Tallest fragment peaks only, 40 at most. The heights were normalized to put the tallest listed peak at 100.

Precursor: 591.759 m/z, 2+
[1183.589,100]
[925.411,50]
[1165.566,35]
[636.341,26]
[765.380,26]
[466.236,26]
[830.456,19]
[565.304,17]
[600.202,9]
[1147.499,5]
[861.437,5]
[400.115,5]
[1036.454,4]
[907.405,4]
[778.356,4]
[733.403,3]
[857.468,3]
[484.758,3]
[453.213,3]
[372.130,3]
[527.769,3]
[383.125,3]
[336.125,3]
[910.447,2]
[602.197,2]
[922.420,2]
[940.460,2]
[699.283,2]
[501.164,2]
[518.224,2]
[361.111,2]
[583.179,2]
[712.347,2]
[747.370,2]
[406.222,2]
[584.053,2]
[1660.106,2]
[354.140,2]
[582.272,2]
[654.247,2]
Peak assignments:
| m/z | ion |
|---|---|
| 466.236 | y3 |
| 565.304 | y4 |
| 636.341 | y5 |
| 765.380 | y6 |
| 925.411 | y7 |
| 747.370 | y6-H2O |
| 907.405 | y7-H2O |
| 600.202 | b5-H2O |
Candidate: EQC[Carbamidomethyl]EAVYQR - 99%
Modifications: carbamidomethylation on C3
Chemical formula: C48H75N15O18S
Calculated monoisotopic mass: 1181.5135 Da
Intensity explained: 41%
Bonds covered: 5 of 8
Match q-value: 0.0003
Organism: Periconia digitata
Order not fixed by the main ion series: E1-Q2, Y7-R9

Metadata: The sample comes from Periconia digitata. Sample conditions: strain: Y3 (CNCM I-4278); material: mycelium. For digestion, trypsin was used. The mass spectrometer used for acquisition was timsTOF Pro.